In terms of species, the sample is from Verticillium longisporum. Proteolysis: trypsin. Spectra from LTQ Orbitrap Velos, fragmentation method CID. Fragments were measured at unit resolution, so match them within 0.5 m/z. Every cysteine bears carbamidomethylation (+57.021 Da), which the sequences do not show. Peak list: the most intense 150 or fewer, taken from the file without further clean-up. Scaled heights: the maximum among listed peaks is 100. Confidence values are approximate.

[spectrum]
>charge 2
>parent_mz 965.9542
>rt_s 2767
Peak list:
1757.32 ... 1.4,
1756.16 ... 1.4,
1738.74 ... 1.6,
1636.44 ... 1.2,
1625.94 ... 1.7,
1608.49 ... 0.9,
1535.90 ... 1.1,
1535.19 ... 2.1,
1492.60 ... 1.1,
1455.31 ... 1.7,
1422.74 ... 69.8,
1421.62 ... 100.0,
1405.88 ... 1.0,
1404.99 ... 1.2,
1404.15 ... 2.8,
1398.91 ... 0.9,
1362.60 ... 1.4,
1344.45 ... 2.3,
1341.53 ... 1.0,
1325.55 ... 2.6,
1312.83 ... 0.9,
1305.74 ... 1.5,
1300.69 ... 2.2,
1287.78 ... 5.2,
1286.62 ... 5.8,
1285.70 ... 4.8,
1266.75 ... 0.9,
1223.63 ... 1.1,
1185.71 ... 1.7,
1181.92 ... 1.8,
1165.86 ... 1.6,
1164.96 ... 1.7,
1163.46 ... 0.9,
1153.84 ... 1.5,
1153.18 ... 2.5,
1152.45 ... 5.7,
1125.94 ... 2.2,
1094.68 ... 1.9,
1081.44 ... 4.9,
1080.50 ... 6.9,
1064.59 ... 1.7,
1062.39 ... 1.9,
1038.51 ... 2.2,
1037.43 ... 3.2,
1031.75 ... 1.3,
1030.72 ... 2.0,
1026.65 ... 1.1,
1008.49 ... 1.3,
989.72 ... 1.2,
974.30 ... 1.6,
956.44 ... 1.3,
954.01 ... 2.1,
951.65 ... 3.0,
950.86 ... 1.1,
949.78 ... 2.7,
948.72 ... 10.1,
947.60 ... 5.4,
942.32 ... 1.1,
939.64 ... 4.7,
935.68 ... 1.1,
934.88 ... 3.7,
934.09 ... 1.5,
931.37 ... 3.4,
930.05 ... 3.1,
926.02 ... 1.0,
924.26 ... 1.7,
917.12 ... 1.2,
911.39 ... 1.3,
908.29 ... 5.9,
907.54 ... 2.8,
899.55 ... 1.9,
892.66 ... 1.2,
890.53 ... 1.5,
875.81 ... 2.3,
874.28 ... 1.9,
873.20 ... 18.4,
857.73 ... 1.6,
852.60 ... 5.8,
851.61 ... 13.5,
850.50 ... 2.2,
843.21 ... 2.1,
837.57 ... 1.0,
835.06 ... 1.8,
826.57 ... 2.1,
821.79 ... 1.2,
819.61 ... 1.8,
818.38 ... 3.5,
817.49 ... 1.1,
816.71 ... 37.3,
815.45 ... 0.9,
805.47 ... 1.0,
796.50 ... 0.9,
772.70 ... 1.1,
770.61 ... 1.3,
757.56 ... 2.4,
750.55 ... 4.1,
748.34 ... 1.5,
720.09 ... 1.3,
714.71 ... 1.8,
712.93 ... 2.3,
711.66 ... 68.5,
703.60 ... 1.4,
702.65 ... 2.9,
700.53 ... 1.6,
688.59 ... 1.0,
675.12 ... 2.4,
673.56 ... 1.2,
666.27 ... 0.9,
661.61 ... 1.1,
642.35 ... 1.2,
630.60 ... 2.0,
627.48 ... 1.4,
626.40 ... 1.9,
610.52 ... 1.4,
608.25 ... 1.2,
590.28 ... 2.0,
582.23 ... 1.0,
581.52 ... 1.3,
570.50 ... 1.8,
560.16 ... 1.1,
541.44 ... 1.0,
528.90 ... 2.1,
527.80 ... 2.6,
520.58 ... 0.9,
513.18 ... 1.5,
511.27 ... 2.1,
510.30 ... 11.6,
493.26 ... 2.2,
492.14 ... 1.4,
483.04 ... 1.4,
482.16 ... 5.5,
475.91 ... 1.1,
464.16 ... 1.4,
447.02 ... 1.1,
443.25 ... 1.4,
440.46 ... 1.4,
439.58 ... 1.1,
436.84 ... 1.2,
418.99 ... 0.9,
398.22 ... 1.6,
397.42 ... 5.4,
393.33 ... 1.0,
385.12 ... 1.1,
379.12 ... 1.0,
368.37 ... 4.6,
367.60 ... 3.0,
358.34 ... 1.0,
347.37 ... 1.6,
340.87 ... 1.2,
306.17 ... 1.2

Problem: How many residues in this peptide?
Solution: Its length is 18 residues.

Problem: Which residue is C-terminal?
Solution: R (arginine).

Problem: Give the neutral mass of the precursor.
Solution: Taking the proton mass 1.00728 off the m/z and then multiplying by 2 gives 1929.894 Da.

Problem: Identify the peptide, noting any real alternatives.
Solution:
1. ADLPIPGDDSVTCNGLMR | confident

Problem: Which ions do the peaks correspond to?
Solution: y5 = 590.28 | y6 +C = 750.55 | y7 +T = 851.61 | y9 +SV = 1037.43 | y10 +D = 1152.45 | y13 +PGD = 1421.62 | y13(2+) = 711.66 | y15(2+) +PI = 816.71 | y16(2+) +L = 873.20 | b5 = 510.30 | b11 = 1080.50 | a5 = 482.16 | b5 13C = 511.27 | y7 13C = 852.60 | y9 13C = 1038.51 | b11 13C = 1081.44 | y13 13C = 1422.74

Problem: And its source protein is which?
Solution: Uncharacterized protein (HYQ45_008782, A0A8I2ZJL9), residues 646 to 663; the same sequence is also encoded elsewhere (other genes: 2).